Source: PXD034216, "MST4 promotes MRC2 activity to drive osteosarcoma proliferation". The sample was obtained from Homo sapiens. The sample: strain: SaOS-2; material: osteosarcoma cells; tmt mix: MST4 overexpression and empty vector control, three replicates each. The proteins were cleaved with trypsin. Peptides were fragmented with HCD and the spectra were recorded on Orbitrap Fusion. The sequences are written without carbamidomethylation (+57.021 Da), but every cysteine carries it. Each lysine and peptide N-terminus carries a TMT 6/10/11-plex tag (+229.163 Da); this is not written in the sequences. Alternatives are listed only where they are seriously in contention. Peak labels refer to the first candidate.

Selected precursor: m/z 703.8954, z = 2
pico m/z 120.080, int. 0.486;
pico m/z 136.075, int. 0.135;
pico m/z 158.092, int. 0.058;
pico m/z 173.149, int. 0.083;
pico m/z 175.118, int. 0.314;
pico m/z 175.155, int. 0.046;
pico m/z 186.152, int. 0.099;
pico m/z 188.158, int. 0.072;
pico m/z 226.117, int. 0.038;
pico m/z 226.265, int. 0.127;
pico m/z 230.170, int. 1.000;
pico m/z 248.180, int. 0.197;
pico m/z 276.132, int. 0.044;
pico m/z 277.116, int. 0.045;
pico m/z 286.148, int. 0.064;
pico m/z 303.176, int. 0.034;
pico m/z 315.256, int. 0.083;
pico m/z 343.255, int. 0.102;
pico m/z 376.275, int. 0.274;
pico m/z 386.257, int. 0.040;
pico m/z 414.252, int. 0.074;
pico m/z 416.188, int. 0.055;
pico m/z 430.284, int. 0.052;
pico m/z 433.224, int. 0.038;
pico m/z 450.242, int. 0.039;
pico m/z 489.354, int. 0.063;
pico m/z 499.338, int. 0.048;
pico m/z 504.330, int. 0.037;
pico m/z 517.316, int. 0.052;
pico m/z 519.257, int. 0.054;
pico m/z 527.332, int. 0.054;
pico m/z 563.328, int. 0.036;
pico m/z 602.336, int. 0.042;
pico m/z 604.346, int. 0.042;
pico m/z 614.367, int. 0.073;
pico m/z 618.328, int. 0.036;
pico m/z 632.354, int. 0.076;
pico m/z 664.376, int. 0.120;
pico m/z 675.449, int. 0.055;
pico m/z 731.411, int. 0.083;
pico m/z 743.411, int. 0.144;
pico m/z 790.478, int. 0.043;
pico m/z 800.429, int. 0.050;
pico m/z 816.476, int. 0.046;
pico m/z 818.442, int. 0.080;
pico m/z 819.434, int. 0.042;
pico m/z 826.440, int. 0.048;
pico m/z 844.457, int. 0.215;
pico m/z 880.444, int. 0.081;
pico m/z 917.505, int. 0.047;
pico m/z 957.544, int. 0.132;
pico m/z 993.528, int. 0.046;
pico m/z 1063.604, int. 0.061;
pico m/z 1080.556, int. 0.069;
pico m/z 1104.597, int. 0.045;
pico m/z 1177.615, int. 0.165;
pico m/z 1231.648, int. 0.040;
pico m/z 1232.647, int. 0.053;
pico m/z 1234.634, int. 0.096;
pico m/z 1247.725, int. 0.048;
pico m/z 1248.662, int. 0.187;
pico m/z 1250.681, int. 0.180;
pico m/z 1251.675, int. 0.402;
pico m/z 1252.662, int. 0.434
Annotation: 175.118 [y1 +R], 303.176 [y2 +Q], 450.242 [y3 +F], 563.328 [y4 +L], 664.376 [y5 +T], 880.444 [y7 +SE], 993.528 [y8 +L], 1080.556 [y9 +S], 414.252 [b2 +PS], 527.332 [b3 +L], 614.367 [b4 +S], 743.411 [b5 +E], 844.457 [b6 +T], 957.544 [b7 +L], 1104.597 [b8 +F], 1232.647 [b9 +Q], 158.092 [y1-NH3], 286.148 [y2-NH3], 433.224 [y3-NH3], 826.440 [b6-H2O], 386.257 [a2], 499.338 [a3], 120.080 [imm. F], 230.170 [tag ion]
Suggested sequence: PSLSETLFQR - confident
Modifications: only the fixed ones | Chemical formula: C60[13C]4H104N15[15N]O19 | Explained intensity: 46% | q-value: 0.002 | From protein: Phosphatidylinositol 3,4,5-trisphosphate 5-phosphatase 1 (INPP5D, Q92835) | Location: 158-167 | Organism: Homo sapiens | Observed mass: 1405.776 Da | Residues whose order the peaks leave open: none